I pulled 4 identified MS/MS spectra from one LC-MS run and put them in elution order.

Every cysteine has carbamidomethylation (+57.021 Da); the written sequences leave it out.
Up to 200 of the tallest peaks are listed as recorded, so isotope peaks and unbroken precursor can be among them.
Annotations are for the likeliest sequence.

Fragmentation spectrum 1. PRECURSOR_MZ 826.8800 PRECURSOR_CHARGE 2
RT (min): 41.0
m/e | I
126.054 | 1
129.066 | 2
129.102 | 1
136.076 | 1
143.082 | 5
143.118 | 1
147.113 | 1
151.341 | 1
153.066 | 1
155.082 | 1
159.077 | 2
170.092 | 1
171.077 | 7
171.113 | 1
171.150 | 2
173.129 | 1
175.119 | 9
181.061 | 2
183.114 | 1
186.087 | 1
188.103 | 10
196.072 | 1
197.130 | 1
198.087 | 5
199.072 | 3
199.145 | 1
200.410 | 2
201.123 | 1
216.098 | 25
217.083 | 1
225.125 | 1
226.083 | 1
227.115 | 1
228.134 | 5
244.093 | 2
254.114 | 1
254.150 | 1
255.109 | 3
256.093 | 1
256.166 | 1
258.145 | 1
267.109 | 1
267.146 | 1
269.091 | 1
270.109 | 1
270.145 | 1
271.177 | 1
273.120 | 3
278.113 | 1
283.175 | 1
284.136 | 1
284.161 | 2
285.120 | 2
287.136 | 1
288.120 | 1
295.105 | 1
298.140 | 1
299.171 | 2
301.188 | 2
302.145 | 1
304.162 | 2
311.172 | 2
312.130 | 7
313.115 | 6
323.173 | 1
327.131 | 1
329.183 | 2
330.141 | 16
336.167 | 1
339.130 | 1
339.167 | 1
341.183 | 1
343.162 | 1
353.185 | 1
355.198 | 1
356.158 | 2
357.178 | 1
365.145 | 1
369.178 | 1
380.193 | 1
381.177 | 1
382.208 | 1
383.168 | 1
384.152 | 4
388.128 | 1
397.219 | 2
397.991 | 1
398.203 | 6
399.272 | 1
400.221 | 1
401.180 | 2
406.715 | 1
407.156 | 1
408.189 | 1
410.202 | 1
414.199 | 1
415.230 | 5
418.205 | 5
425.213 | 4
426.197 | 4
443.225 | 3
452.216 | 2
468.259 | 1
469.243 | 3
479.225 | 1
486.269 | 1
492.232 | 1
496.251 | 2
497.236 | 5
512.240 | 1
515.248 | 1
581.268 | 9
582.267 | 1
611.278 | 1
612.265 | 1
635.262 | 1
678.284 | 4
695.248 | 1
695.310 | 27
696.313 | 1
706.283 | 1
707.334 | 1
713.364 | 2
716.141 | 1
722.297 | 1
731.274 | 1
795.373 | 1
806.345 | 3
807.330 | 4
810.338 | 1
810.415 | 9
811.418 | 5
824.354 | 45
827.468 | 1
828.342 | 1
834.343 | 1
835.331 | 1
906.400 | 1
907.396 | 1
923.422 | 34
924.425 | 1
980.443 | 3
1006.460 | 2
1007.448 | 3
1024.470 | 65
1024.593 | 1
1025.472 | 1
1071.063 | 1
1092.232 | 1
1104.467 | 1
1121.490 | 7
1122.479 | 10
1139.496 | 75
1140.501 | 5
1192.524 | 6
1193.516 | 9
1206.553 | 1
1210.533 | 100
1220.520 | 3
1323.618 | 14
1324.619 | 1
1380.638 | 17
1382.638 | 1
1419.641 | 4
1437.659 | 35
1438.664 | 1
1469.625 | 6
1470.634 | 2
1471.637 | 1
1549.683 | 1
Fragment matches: 175.119 -> y1 | 304.162 -> y2 | 418.205 -> y3 | 581.268 -> y4 | 695.310 -> y5 | 824.354 -> y6 | 923.422 -> y7 | 1024.470 -> y8 | 1139.496 -> y9 | 1210.533 -> y10 | 1323.618 -> y11 | 1380.638 -> y12 | 1437.659 -> y13 | 216.098 -> b2 | 273.120 -> b3 | 330.141 -> b4 | 443.225 -> b5 | 287.136 -> y2-17 | 401.180 -> y3-17 | 678.284 -> y5-17 | 806.345 -> y6-18 | 807.330 -> y6-17 | 906.400 -> y7-17 | 1006.460 -> y8-18 | 1007.448 -> y8-17 | 1121.490 -> y9-18 | 1122.479 -> y9-17 | 1192.524 -> y10-18 | 1193.516 -> y10-17 | 1419.641 -> y13-18 | 198.087 -> b2-18 | 199.072 -> b2-17 | 255.109 -> b3-18 | 256.093 -> b3-17 | 312.130 -> b4-18 | 313.115 -> b4-17 | 425.213 -> b5-18 | 426.197 -> b5-17 | 496.251 -> b6-18 | 497.236 -> b6-17 | 611.278 -> b7-18 | 612.265 -> b7-17 | 188.103 -> a2 | 302.145 -> a4 | 415.230 -> a5 | 143.118 -> int GL-28 | 159.077 -> int TG | 171.113 -> int GL | 173.129 -> int TV-28 | 183.114 -> int TV-18 | 201.123 -> int TV | 217.083 -> int DT | 226.083 -> int EN-18 | 228.134 -> int GGL | 244.093 -> int EN | 270.109 -> int ADT-18 | 278.113 -> int NY | 288.120 -> int ADT | 299.171 -> int GGLA | 329.183 -> int TGGL | 343.162 -> int VEN | 357.178 -> int GLAD | 407.156 -> int ENY | 136.076 -> Y immonium | 582.267 -> y4 M+1 | 696.313 -> y5 M+1 | 924.425 -> y7 M+1 | 1025.472 -> y8 M+1 | 1140.501 -> y9 M+1 | 1324.619 -> y11 M+1 | 1438.664 -> y13 M+1
Candidate peptides:
#1 NTGGLADTVENYNER - very strong
Modifications: none
Protein match: Glycogen synthase (glgA, A0A0B7GT63)
Precursor neutral mass: 1651.745 Da

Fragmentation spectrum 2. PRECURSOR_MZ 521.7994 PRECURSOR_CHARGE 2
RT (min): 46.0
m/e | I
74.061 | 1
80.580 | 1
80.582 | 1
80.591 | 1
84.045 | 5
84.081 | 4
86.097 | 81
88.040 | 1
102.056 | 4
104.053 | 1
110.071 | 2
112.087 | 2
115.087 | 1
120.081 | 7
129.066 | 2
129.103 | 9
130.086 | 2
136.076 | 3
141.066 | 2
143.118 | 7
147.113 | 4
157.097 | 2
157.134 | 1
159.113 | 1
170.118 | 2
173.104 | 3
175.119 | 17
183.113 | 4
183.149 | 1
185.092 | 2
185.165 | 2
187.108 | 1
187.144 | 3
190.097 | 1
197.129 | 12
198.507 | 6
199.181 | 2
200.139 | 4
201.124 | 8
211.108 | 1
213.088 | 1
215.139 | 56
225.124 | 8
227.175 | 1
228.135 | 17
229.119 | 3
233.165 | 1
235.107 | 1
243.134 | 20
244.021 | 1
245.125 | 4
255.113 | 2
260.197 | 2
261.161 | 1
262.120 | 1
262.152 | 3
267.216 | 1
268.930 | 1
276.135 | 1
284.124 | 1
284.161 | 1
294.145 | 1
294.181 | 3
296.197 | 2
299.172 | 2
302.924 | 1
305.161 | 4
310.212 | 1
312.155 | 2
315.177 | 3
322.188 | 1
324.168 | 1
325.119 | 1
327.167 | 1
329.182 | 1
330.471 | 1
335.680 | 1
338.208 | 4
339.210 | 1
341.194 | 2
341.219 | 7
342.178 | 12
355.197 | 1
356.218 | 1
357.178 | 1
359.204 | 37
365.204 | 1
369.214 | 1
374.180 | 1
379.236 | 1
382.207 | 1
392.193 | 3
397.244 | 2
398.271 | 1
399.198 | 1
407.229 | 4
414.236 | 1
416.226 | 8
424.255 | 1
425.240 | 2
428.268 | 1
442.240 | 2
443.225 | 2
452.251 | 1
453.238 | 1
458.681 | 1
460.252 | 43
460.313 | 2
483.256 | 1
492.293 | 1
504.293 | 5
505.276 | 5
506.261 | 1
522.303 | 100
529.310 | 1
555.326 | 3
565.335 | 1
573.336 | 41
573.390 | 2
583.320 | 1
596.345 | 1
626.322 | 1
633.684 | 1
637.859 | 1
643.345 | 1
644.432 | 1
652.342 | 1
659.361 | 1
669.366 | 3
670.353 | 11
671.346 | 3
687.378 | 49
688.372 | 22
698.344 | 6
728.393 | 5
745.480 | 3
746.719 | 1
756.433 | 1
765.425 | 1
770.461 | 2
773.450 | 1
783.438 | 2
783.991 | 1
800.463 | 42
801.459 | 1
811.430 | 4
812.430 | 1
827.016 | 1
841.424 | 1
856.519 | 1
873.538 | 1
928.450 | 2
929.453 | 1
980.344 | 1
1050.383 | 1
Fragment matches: 175.119 -> y1 | 262.152 -> y2 | 359.204 -> y3 | 460.252 -> y4 | 573.336 -> y5 | 687.378 -> y6 | 800.463 -> y7 | 243.134 -> b2 | 356.218 -> b3 | 245.125 -> y2-17 | 341.194 -> y3-18 | 342.178 -> y3-17 | 442.240 -> y4-18 | 443.225 -> y4-17 | 555.326 -> y5-18 | 669.366 -> y6-18 | 670.353 -> y6-17 | 335.680 -> y6-17^2 | 783.438 -> y7-17 | 225.124 -> b2-18 | 338.208 -> b3-18 | 452.251 -> b4-18 | 453.238 -> b4-17 | 565.335 -> b5-18 | 102.056 -> a1 | 215.139 -> a2 | 157.097 -> int PS-28 | 185.092 -> int PS | 199.181 -> int LL-28 | 200.139 -> int LN-28 | 227.175 -> int LL | 228.135 -> int LN | 329.182 -> int NLT | 341.219 -> int LLN | 74.061 -> T immonium | 84.045 -> E-18 immonium | 86.097 -> L/I immonium | 112.087 -> R-17 immonium | 339.210 -> b3-18 M+1 | 801.459 -> y7 M+1
Candidate peptides:
#1 ELLNLTPSR - very strong
Modifications: none
Protein match: Arginine deiminase (arcA, A0AAE6IX00)
Precursor neutral mass: 1041.584 Da

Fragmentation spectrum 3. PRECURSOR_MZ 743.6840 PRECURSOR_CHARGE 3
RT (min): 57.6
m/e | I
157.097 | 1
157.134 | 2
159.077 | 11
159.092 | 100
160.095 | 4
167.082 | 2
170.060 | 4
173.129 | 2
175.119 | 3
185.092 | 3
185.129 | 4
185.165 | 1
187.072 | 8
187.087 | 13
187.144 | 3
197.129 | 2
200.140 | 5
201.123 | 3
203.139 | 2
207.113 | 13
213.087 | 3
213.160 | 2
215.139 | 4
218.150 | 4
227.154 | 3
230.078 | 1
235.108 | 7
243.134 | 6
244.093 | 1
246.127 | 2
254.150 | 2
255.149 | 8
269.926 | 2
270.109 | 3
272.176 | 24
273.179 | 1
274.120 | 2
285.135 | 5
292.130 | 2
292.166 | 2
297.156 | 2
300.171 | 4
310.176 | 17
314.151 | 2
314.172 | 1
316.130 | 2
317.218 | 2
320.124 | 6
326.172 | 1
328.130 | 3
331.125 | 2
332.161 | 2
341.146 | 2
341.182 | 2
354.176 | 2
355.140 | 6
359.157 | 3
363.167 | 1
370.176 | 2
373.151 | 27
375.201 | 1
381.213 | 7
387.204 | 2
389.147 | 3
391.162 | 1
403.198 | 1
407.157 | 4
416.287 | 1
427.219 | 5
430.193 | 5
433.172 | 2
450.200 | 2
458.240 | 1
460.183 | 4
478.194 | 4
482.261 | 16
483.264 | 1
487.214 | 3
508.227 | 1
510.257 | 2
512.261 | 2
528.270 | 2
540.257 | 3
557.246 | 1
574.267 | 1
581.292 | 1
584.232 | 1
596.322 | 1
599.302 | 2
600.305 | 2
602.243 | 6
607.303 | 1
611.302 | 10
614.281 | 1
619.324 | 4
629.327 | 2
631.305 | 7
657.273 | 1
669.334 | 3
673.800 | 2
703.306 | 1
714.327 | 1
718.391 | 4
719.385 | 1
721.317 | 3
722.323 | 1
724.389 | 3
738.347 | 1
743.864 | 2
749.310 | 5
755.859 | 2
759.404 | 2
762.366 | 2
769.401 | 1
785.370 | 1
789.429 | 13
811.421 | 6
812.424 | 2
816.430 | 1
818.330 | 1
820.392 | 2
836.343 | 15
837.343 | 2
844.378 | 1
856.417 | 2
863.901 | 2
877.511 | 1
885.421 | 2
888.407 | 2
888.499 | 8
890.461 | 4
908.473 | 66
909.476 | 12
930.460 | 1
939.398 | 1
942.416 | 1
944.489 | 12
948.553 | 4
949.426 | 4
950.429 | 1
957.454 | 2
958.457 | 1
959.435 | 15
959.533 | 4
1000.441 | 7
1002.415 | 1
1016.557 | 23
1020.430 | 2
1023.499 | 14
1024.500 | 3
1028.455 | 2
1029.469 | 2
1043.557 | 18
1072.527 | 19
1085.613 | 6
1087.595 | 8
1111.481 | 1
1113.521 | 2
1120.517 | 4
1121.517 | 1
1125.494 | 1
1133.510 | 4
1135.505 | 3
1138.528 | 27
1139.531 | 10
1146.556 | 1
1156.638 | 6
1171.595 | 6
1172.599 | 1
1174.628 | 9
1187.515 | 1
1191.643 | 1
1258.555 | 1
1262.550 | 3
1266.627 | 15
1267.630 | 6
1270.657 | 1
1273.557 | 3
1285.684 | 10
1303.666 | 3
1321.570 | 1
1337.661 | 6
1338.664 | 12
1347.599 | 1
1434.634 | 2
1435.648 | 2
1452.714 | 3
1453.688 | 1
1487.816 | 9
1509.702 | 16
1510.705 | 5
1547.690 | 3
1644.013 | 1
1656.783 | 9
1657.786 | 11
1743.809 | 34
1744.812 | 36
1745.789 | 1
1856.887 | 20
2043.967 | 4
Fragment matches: 310.176 -> y2 | 381.213 -> y3 | 581.292 -> y5 | 1337.661 -> y12 | 669.334 -> y12^2 | 1509.702 -> y14 | 1656.783 -> y15 | 1743.809 -> y16 | 1856.887 -> y17 | 187.072 -> b2 | 373.151 -> b3 | 292.166 -> y2-18 | 1435.648 -> y13-17 | 863.901 -> y16-17^2 | 355.140 -> b3-18 | 159.077 -> a2 | 274.120 -> int SFG-18 | 292.130 -> int SFG | 314.172 -> int LEA | 320.124 -> int FGD | 359.157 -> int KDD | 387.204 -> int WIS | 407.157 -> int SFGD | 427.219 -> int PSLE | 159.092 -> W immonium | 160.095 -> W immonium M+1 | 1510.705 -> y14 M+1 | 1657.786 -> y15 M+1 | 1744.812 -> y16 M+1
Candidate peptides:
#1 GEWISFGDTKDDPSLEAAYK - strong
Modifications: none
Precursor neutral mass: 2228.030 Da

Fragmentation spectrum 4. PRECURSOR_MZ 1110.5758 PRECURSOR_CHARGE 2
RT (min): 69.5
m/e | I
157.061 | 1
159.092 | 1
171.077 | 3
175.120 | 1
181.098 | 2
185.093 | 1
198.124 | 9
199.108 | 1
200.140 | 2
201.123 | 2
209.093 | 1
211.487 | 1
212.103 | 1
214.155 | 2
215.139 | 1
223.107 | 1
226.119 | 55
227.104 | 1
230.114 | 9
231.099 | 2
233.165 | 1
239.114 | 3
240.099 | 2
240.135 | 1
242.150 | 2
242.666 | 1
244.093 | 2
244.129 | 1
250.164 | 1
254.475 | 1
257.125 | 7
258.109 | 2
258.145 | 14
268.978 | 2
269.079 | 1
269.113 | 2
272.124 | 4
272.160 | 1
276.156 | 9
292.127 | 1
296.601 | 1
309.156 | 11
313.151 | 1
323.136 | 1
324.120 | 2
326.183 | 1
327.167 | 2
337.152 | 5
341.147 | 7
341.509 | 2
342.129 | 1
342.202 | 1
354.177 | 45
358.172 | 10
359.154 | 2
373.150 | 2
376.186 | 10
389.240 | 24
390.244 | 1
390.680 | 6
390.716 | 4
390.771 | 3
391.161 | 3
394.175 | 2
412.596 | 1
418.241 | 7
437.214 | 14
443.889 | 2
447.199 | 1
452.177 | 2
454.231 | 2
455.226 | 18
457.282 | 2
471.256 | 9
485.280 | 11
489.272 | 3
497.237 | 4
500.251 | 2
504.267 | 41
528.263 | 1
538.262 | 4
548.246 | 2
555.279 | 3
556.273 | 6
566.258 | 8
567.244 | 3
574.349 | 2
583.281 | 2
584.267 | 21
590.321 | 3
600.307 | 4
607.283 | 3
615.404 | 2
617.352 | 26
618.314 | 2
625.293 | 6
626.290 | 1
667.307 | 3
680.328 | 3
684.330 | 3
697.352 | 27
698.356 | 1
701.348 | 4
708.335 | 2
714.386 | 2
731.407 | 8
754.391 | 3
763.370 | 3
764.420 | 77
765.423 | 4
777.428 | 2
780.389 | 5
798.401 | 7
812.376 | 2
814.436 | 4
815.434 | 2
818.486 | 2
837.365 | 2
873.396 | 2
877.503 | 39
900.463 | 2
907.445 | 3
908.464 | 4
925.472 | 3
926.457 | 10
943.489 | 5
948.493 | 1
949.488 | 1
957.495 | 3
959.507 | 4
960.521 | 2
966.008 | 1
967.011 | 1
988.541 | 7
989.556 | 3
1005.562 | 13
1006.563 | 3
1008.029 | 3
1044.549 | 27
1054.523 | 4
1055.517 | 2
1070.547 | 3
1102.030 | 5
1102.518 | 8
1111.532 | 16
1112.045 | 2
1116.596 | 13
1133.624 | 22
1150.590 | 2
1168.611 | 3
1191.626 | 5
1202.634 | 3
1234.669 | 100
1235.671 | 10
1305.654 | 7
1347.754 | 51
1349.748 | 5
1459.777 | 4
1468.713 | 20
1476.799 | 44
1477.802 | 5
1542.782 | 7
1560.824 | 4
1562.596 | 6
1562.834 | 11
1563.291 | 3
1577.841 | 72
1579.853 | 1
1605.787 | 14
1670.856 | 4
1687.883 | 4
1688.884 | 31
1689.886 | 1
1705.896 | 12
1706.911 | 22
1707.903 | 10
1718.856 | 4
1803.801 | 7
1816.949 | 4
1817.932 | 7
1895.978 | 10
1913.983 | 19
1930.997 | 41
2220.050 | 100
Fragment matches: 276.156 -> y2 | 389.240 -> y3 | 504.267 -> y4 | 617.352 -> y5 | 764.420 -> y6 | 877.503 -> y7 | 1005.562 -> y8 | 1133.624 -> y9 | 1234.669 -> y10 | 1347.754 -> y11 | 1476.799 -> y12 | 1577.841 -> y13 | 1705.896 -> y14 | 966.008 -> y16^2 | 873.396 -> b8 | 258.145 -> y2-18 | 988.541 -> y8-17 | 1116.596 -> y9-17 | 1459.777 -> y12-17 | 1560.824 -> y13-17 | 1687.883 -> y14-18 | 1688.884 -> y14-17 | 1816.949 -> y15-17 | 1913.983 -> y16-17 | 957.495 -> y16-17^2 | 1008.029 -> y17-17^2 | 171.077 -> b2-18 | 272.124 -> b3-18 | 497.237 -> b5-18 | 625.293 -> b6-18 | 181.098 -> int TP-18 | 198.124 -> int PQ-28 | 199.108 -> int TP | 212.103 -> int QT-18 | 214.155 -> int QI-28 | 215.139 -> int IT | 226.119 -> int PQ | 230.114 -> int QT | 231.099 -> int TE | 242.150 -> int QI | 257.125 -> int QQ | 309.156 -> int TPQ-18 | 327.167 -> int TPQ | 341.147 -> int QTE-18 | 342.202 -> int LDL | 354.177 -> int PQQ | 358.172 -> int QQT | 359.154 -> int QTE | 376.186 -> int FLD | 455.226 -> int TPQQ | 471.256 -> int ITQQ | 489.272 -> int IFLD | 584.267 -> int PQQTE | 697.352 -> int PQQTEI | 390.244 -> y3 M+1 | 626.290 -> b6-18 M+1 | 698.356 -> int PQQTEI M+1 | 765.423 -> y6 M+1 | 1006.563 -> y8 M+1 | 1235.671 -> y10 M+1 | 1477.802 -> y12 M+1 | 1689.886 -> y14-17 M+1 | 1706.911 -> y14 M+1 | 1707.903 -> y14 M+2
Candidate peptides:
#1 TSTPQQTEITQQIFLDLEK - very strong
Modifications: none
Protein match: Methionine--tRNA ligase (metG, A0A0B7GWC0)
Precursor neutral mass: 2219.137 Da

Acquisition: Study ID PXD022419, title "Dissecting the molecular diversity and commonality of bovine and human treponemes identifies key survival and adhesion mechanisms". Conditions of this sample: organism: Treponema phagedenis; material: cell pellet. Enzymatic digestion was performed using trypsin. What were the spectra measured on? Q Exactive.